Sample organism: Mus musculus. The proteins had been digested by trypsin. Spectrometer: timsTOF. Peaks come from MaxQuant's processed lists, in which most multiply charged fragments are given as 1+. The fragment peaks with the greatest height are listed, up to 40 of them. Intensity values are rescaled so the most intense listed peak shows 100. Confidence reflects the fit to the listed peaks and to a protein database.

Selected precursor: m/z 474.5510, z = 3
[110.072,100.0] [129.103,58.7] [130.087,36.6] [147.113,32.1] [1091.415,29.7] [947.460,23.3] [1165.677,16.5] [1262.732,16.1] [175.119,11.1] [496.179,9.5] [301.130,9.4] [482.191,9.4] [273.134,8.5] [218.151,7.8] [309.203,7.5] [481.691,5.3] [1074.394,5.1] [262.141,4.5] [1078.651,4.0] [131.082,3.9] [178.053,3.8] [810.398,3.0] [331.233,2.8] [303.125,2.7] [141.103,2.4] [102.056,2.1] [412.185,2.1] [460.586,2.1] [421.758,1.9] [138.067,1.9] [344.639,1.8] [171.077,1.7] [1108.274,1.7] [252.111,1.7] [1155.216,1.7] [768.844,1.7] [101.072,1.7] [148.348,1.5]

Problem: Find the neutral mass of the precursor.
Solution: 1420.631 Da, obtained as 3 × (m/z − 1.00728).

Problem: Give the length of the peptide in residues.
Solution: 12 amino acid residues.

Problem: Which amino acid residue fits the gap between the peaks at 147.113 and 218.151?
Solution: Gap of 71.038 observed, consistent with residue mass 71.037 for alanine (A).

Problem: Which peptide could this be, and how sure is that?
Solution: HNEDHTNNELAK
Estimated confidence: 99%

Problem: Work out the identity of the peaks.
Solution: {"immonium E": 102.056, "immonium H": 110.072, "y1-H2O+": 129.103, "y1-NH3+": 130.087, "y1+": 147.113, "y2+": 218.151, "b2+": 252.111, "y3+": 331.233, "b8++": 481.691, "b4+": 496.179, "b9-NH3+": 1074.394, "b9+": 1091.415}

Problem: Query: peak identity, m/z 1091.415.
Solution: The m/z 1091.415 peak is b9+, meaning the first 9 residues (HNEDHTNNE), charge 1+.

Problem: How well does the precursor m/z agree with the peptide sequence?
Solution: The theoretical value, m/z 474.5516, yields a relative error of -1.4 ppm.